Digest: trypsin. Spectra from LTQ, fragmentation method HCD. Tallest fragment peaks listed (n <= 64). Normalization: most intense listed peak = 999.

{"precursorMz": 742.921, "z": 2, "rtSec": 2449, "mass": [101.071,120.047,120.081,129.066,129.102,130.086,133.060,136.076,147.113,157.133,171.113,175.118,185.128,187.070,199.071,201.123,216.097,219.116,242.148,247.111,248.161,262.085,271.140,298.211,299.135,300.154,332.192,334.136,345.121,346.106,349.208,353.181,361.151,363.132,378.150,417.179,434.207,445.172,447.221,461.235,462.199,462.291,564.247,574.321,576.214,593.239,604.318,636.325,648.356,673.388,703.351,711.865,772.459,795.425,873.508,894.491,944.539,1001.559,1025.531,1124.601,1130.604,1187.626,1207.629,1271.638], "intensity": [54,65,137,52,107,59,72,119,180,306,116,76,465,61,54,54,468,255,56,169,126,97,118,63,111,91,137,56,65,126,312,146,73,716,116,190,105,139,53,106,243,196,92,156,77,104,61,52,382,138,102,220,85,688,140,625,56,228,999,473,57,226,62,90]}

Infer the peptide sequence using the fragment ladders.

Precursor (2+) at m/z 742.921: neutral mass 1483.827 Da.

Start at 19.018 (water plus a proton) and follow the y series from the C-terminus:
y1 147.113: +128.095 = K
y3 332.192: +185.079 = a gap that could be A + N, or G + Q
y4 461.235: +129.043 = E
y5 574.321: +113.086 = L/I
y6 673.388: +99.067 = V
y7 772.459: +99.071 = V
y8 873.508: +101.049 = T
y9 944.539: +71.031 = A
y10 1001.559: +57.020 = G
y11 1130.604: +129.045 = E
y12 1187.626: +57.022 = G
Last y -> MH+ (whole peptide): 297.21 = a gap, left open

b ions read from the N-terminal end; the starting point is a proton (1.007):
b2 185.128: +184.121 = a gap that could be A + L/I
b3 298.211: +113.083 = L/I

Sequence with mass gaps: <gap 184.121>LGEGATVVLE<gap 185.079>K. Each L may be isoleucine.

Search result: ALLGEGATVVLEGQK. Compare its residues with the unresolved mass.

AL weighs 184.121, for the gap of 184.121.
GQ weighs 185.080, for the gap of 185.079.
Peptide mass: 1483.825 Da (calculated).

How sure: 0.99
Interpreted peaks: 101.071 [imm. Q], 129.102 [y1-H2O], 130.086 [y1-NH3], 147.113 [y1], 157.133 [a2], 185.128 [b2], 298.211 [b3], 300.154 [internal LGE], 332.192 [y3], 461.235 [y4], 574.321 [y5], 673.388 [y6], 772.459 [y7], 873.508 [y8], 944.539 [y9], 1001.559 [y10], 1130.604 [y11], 1187.626 [y12]
Another precursor seems to contribute: TNM[Oxidation]VMVFGEITTK, 2+, precursor 743.87. Ions: 216.097 [b2], 248.161 [y2], 349.208 [y3], 363.132 [b3], 462.199 [b4], 462.291 [y4], 593.239 [b5], 648.356 [y6], 795.425 [y7], 894.491 [y8], 1025.531 [y9], 1124.601 [y10], 1271.638 [y11]